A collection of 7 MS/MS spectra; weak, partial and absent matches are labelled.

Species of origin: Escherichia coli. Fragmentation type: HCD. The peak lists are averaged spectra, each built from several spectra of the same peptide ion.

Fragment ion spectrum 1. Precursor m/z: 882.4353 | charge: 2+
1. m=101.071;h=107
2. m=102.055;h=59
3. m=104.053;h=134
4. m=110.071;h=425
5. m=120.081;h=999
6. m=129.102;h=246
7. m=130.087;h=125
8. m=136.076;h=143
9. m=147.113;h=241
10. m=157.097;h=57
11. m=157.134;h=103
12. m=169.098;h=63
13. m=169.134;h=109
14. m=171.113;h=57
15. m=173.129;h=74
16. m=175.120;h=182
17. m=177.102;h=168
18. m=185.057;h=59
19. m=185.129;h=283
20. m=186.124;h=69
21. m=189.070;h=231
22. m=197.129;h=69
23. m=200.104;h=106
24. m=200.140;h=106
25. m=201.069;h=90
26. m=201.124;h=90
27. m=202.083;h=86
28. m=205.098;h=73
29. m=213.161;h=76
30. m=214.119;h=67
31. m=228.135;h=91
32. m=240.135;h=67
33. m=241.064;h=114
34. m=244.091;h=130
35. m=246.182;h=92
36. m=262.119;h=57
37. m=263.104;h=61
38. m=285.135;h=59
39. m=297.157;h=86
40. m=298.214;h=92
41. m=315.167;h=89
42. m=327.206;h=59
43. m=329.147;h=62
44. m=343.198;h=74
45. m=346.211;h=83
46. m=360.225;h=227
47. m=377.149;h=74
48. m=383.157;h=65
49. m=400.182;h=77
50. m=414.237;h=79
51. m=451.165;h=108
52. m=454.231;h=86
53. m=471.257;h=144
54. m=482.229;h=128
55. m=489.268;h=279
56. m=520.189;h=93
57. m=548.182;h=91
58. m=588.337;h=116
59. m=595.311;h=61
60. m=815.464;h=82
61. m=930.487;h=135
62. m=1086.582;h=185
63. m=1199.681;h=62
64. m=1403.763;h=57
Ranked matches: {"MGFN[Deamidated]NLGVDNLVENVK": "90%", "MGFNN[Deamidated]LGVDNLVENVK": "10%"}
The site of the modification is ambiguous.
Peak identities for the leading candidate: 147.113 [y1 +K], 246.182 [y2 +V], 360.225 [y3 +N], 489.268 [y4 +E], 588.337 [y5 +V], 815.464 [y7 +NL], 930.487 [y8 +D], 1086.582 [y10 +GV], 189.070 [b2 +MG], 451.165 [b4 +FN[Deamidated]], 129.102 [y1-H2O], 130.087 [y1-NH3], 343.198 [y3-NH3], 471.257 [y4-H2O], 548.182 [b5-NH3], 157.097 [GV internal], 171.113 [LG internal], 177.102 [GF-CO internal], 186.124 [NV-CO internal], 200.140 [NL-CO internal], 205.098 [GF internal], 213.161 [LV internal], 214.119 [NV internal], 228.135 [NL internal], 244.091 [EN internal], 263.104 [FN[Deamidated] internal], 327.206 [NLV internal], 329.147 [VDN internal], 377.149 [FN[Deamidated]N internal], 400.182 [N[Deamidated]NLG internal], 102.055 [immonium E], 104.053 [immonium M], 120.081 [immonium F]

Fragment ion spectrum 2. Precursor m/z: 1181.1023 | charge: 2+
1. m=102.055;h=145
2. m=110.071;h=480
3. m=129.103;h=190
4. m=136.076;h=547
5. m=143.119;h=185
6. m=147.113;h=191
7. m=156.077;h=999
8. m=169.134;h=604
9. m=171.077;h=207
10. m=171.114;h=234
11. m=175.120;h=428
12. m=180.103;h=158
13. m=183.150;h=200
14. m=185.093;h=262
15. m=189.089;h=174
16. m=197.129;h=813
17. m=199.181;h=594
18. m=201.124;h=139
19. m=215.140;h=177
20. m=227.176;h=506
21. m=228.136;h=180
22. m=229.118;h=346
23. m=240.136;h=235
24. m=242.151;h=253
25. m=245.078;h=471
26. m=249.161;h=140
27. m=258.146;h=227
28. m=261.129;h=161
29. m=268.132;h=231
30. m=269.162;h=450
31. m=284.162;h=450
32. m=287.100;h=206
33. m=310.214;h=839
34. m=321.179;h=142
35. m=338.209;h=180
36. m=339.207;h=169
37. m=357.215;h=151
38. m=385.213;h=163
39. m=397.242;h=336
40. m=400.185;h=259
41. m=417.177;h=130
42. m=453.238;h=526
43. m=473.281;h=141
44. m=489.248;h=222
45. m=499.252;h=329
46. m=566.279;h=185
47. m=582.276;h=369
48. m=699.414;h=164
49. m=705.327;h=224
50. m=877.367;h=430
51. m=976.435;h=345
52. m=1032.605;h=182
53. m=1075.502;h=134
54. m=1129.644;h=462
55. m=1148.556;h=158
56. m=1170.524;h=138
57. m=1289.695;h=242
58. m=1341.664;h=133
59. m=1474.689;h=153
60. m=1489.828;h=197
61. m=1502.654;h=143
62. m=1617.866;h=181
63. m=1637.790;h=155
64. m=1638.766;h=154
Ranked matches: {"LLTSPVLYN[Deamidated]GNLVVGDSEGYLH": "75%", "LLTSPVLYNGN[Deamidated]LVVGDSEGYLH": "15%"}
The site of the modification is ambiguous.
Peak identities for the leading candidate: 156.077 [y1 +H], 269.162 [y2 +L], 489.248 [y4 +GY], 705.327 [y6 +SE], 877.367 [y8 +GD], 976.435 [y9 +V], 1075.502 [y10 +V], 1474.689 [y14], 227.176 [b2 +LL], 1341.664 [y13-H2O], 310.214 [b3-H2O], 397.242 [b4-H2O], 199.181 [a2], 284.162 [SPV internal], 287.100 [N[Deamidated]GN internal], 385.213 [TSPV internal], 400.185 [N[Deamidated]GNL internal], 473.281 [PVLY internal], 102.055 [immonium E], 110.071 [immonium H], 136.076 [immonium Y]

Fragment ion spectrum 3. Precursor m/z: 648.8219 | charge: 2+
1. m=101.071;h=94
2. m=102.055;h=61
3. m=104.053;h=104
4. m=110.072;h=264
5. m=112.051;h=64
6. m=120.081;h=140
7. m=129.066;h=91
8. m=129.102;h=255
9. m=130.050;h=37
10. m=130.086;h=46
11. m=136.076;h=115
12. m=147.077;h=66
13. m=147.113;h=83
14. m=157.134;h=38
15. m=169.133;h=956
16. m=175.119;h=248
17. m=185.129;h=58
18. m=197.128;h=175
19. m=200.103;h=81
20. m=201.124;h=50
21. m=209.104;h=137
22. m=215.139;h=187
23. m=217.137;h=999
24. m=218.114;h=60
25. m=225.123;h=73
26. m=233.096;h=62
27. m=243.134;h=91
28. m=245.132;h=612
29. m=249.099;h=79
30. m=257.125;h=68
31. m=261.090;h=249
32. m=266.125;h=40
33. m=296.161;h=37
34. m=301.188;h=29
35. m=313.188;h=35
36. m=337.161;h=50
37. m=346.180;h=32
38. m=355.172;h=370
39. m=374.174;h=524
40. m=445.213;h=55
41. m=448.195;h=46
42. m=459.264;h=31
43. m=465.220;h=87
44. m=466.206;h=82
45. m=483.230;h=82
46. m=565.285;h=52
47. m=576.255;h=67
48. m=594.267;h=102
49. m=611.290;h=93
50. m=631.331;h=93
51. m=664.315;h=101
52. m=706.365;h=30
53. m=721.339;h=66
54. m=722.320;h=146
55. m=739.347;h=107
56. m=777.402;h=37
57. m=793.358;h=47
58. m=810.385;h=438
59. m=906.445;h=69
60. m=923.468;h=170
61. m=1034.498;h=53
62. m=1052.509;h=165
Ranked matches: {"LMEIAQQQHAQ": "99%"}
Peak identities: 147.077 [y1 +Q], 218.114 [y2 +A], 355.172 [y3 +H], 483.230 [y4 +Q], 611.290 [y5 +Q], 739.347 [y6 +Q], 810.385 [y7 +A], 923.468 [y8 +I], 1052.509 [y9 +E], 245.132 [b2 +LM], 374.174 [b3 +E], 129.066 [y1-H2O], 130.050 [y1-NH3], 200.103 [y2-H2O], 337.161 [y3-H2O], 465.220 [y4-H2O], 466.206 [y4-NH3], 594.267 [y5-NH3], 722.320 [y6-NH3], 793.358 [y7-NH3], 906.445 [y8-NH3], 1034.498 [y9-H2O], 217.137 [a2], 346.180 [a3], 157.134 [IA-CO internal], 185.129 [IA internal], 209.104 [HA internal], 215.139 [EI-CO internal], 225.123 [EI-H2O internal], 233.096 [ME-CO internal], 243.134 [EI internal], 257.125 [QQ internal], 261.090 [ME internal], 266.125 [QH internal], 313.188 [IAQ internal], 445.213 [MEIA internal], 101.071 [immonium Q], 102.055 [immonium E], 104.053 [immonium M], 110.072 [immonium H]

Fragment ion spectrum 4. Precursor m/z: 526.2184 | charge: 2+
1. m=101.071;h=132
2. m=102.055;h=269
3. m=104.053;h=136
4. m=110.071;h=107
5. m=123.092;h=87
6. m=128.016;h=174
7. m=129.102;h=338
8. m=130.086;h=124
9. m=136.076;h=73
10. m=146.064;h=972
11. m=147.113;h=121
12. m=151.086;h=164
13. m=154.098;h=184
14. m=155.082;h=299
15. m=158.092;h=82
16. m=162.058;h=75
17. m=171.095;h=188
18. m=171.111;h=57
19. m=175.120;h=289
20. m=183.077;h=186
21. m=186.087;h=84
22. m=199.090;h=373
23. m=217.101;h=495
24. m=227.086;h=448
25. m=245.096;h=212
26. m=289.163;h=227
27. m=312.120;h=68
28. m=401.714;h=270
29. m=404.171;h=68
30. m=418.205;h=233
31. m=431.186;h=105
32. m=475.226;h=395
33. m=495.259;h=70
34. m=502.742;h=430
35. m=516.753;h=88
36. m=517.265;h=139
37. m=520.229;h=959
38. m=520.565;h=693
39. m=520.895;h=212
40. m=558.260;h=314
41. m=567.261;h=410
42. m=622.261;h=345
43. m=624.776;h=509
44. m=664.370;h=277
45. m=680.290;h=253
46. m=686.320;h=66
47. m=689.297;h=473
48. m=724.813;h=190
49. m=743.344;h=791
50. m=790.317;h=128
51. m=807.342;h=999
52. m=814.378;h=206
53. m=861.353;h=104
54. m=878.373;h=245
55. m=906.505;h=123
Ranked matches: {"[Acetyl]-MAGQM[Oxidation]GNER": "99%"}
Peak identities: 175.120 [y1 +R], 418.205 [y3 +NE], 475.226 [y4 +G], 622.261 [y5 +M[Oxidation]], 807.342 [y7 +GQ], 404.171 [y7++], 878.373 [y8 +A], 245.096 [b2 +[Acetyl]-MA], 158.092 [y1-NH3], 558.260 [y5-CH4SO], 686.320 [y6-CH4SO], 743.344 [y7-CH4SO], 790.317 [y7-NH3], 814.378 [y8-CH4SO], 861.353 [y8-NH3], 227.086 [b2-H2O], 146.064 [a1], 217.101 [a2], 101.071 [immonium Q], 102.055 [immonium E], 104.053 [immonium M]

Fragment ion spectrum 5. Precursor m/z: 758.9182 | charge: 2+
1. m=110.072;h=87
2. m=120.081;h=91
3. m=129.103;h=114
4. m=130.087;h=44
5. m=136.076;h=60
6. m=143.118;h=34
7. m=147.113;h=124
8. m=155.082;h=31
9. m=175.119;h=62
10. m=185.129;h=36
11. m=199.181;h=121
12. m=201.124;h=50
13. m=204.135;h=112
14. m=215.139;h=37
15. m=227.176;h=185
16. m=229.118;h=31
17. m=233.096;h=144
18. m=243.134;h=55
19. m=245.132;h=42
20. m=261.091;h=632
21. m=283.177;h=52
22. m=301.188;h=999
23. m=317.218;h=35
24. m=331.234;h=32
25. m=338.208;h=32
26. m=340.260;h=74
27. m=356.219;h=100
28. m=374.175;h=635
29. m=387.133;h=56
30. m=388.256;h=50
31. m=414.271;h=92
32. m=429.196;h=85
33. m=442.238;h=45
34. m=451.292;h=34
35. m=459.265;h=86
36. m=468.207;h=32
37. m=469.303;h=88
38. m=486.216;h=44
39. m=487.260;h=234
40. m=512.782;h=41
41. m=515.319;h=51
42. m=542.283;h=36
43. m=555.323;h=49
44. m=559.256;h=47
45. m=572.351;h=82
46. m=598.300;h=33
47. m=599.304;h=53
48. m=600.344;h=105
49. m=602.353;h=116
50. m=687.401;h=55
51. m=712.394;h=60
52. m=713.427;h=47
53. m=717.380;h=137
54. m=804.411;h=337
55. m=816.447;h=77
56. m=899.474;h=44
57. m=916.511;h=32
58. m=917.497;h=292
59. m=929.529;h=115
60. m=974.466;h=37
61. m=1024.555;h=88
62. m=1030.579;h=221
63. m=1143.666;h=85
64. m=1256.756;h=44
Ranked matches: {"MELLLLSN[Deamidated]STLPGK": "99%"}
Peak identities: 147.113 [y1 +K], 204.135 [y2 +G], 301.188 [y3 +P], 414.271 [y4 +L], 515.319 [y5 +T], 602.353 [y6 +S], 717.380 [y7 +N[Deamidated]], 804.411 [y8 +S], 917.497 [y9 +L], 1030.579 [y10 +L], 1143.666 [y11 +L], 1256.756 [y12 +L], 261.091 [b2 +ME], 374.175 [b3 +L], 487.260 [b4 +L], 600.344 [b5 +L], 713.427 [b6 +L], 129.103 [y1-H2O], 130.087 [y1-NH3], 283.177 [y3-H2O], 233.096 [a2], 459.265 [a4], 572.351 [a5], 155.082 [PG internal], 199.181 [LL-CO internal], 201.124 [LS internal], 215.139 [TL internal], 227.176 [LL internal], 243.134 [EL internal], 338.208 [ELL-H2O internal], 340.260 [LLL internal], 356.219 [ELL internal], 469.303 [ELLL internal]

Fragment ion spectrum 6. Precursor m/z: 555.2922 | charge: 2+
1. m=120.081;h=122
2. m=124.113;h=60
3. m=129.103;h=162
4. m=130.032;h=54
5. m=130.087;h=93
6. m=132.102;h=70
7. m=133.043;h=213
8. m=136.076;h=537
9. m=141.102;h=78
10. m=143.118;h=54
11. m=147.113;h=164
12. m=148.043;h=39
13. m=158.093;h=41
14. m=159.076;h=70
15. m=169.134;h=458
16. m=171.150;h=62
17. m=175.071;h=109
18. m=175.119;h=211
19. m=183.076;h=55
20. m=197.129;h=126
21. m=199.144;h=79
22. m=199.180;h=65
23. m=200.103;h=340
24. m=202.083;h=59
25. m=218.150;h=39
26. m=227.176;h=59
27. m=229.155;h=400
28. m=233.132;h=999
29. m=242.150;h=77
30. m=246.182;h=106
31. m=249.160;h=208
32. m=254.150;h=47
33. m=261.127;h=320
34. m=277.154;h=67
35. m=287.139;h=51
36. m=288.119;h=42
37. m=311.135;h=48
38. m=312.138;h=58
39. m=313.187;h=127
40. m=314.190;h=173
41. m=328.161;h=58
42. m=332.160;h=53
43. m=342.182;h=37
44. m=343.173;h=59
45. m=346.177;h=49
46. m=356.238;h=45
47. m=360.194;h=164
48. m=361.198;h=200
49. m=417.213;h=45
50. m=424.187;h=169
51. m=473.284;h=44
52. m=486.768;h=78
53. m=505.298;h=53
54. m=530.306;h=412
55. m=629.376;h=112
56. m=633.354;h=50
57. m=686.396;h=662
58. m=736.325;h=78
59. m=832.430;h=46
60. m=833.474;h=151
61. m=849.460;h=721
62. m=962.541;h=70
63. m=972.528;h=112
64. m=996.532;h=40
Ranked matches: {"M[Oxidation]LYGVGLNAR": "99%"}
Peak identities: 175.119 [y1 +R], 473.284 [y4 +LNA], 530.306 [y5 +G], 629.376 [y6 +V], 686.396 [y7 +G], 849.460 [y8 +Y], 962.541 [y9 +L], 261.127 [b2 +M[Oxidation]L], 424.187 [b3 +Y], 158.093 [y1-NH3], 343.173 [y3-NH3], 832.430 [y8-NH3], 197.129 [b2-CH4SO], 360.194 [b3-CH4SO], 417.213 [b4-CH4SO], 233.132 [a2], 249.160 [LY-CO internal], 277.154 [LY internal], 136.076 [immonium Y]

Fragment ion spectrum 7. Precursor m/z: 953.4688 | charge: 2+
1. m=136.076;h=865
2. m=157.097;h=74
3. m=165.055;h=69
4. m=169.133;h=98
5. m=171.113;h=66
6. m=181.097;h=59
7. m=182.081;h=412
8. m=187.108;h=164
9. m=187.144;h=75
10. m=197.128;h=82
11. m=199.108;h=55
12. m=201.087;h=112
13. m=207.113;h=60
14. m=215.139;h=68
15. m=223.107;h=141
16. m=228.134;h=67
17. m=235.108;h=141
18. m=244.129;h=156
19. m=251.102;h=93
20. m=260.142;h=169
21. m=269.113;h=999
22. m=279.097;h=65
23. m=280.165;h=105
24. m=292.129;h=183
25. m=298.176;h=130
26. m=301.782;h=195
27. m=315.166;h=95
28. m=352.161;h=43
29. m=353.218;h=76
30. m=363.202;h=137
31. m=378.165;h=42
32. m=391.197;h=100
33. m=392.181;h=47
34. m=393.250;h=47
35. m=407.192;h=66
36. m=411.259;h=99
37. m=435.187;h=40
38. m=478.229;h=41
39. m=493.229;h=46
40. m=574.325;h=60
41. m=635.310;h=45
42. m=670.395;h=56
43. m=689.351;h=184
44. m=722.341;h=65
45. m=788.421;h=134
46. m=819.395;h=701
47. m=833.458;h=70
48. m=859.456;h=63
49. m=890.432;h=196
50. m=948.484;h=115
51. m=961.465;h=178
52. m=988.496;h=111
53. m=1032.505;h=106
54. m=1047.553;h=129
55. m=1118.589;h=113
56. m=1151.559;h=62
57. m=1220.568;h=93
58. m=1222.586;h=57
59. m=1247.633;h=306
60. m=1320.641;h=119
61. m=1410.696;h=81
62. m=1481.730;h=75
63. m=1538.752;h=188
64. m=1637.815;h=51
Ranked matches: {"MKPVTLYDVAEYAGVSY": "99%"}
Peak identities: 182.081 [y1 +Y], 269.113 [y2 +S], 260.142 [b2 +MK], 670.395 [b6], 833.458 [b7 +Y], 948.484 [b8 +D], 1047.553 [b9 +V], 1118.589 [b10 +A], 1247.633 [b11 +E], 1410.696 [b12 +Y], 1481.730 [b13 +A], 1538.752 [b14 +G], 1637.815 [b15 +V], 251.102 [y2-H2O], 407.192 [y4-H2O], 478.229 [y5-H2O], 157.097 [GV internal], 169.133 [PV-CO internal], 171.113 [VA internal], 187.108 [VS internal], 187.144 [TL-CO internal], 197.128 [PV internal], 201.087 [AE internal], 207.113 [YA-CO internal], 215.139 [TL internal], 228.134 [AGV internal], 235.108 [YA internal], 244.129 [GVS internal], 279.097 [YD internal], 280.165 [PVT-H2O internal], 292.129 [YAG internal], 298.176 [PVT internal], 315.166 [AGVS internal], 378.165 [YDV internal], 391.197 [YAGV internal], 392.181 [LYD internal], 411.259 [PVTL internal], 435.187 [AEYA internal], 493.229 [TLYD internal], 574.325 [PVTLY internal], 689.351 [PVTLYD internal], 136.076 [immonium Y]